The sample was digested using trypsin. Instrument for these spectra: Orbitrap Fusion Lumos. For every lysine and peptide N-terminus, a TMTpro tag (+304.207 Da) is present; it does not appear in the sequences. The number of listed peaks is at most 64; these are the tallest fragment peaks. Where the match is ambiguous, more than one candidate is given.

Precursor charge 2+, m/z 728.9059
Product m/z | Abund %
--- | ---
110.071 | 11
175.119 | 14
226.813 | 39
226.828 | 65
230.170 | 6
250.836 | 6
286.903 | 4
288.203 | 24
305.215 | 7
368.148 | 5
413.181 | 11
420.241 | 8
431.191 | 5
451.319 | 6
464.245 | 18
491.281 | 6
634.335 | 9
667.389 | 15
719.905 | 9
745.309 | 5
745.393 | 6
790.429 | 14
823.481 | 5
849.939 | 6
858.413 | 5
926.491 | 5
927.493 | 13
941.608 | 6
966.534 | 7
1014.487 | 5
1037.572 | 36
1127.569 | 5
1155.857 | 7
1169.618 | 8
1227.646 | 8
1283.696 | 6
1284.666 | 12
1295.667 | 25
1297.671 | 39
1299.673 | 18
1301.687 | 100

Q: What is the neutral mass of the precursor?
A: 1455.797 Da, where the mass equals 2 times (m/z − 1.00728).

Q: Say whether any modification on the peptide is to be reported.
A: None to report.

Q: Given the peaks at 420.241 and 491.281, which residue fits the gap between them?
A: A gap of 71.040 fits alanine (A), residue mass 71.037.

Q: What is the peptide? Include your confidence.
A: DALGEHILER
Match probability: 90%

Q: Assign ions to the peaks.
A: y9 = 1037.572; b6²⁺ = 464.245; y5 = 667.389; y1 = 175.119; b5 = 790.429; b6 = 927.493; immonium H = 110.071; p-H2O²⁺ = 719.905; b1 = 420.241; tag ion = 305.215; y8 = 966.534; b2 = 491.281

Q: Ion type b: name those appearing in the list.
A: b1, b2, b5 and b6.